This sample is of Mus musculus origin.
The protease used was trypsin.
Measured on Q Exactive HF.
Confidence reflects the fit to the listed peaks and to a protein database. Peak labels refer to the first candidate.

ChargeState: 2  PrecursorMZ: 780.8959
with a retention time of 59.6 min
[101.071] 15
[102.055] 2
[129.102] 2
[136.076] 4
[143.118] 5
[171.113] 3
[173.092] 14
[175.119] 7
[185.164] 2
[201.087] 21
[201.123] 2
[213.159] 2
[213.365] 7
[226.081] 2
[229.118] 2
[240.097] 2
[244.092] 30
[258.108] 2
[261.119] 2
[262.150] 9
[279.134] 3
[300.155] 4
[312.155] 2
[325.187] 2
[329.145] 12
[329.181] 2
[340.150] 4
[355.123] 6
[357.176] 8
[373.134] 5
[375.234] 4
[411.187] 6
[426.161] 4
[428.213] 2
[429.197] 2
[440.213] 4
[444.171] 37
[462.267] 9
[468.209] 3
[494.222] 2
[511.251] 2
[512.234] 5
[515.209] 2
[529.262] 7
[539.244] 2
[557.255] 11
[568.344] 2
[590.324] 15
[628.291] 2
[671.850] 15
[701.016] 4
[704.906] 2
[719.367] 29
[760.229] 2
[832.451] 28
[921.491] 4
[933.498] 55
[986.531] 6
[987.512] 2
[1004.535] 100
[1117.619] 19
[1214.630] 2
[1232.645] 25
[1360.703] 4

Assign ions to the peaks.
175.119 [y1 +R], 262.150 [y2 +S], 375.234 [y3 +I], 462.267 [y4 +S], 590.324 [y5 +Q], 719.367 [y6 +E], 832.451 [y7 +L], 933.498 [y8 +T], 1004.535 [y9 +A], 1117.619 [y10 +I], 1232.645 [y11 +D], 1360.703 [y12 +Q], 201.087 [b2 +AE], 329.145 [b3 +Q], 444.171 [b4 +D], 557.255 [b5 +I], 628.291 [b6 +A], 986.531 [y9-H2O], 987.512 [y9-NH3], 1214.630 [y11-H2O], 671.850 [y12-H2O++], 426.161 [b4-H2O], 539.244 [b5-H2O], 173.092 [a2], 529.262 [a5], 201.123 [internal SI], 229.118 [internal DI], 240.097 [internal EQ-H2O], 244.092 [internal QD], 258.108 [internal EQ], 300.155 [internal DIA], 329.181 [internal QSI], 355.123 [internal EQD-H2O], 357.176 [internal QDI], 373.134 [internal EQD], 428.213 [internal QDIA], 101.071 [Imm-Q], 102.055 [Imm-E]

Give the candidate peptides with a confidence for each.
AEQDIATLEQSISR, very high, 99%

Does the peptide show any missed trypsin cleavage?
No, none.

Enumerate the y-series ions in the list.
y1, y2, y3, y4, y5, y6, y7, y8, y9, y10, y11 and y12.

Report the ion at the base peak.
Ion: y9. m/z: 1004.535. Corresponds to the last 9 residues (ATLEQSISR), charge 1+.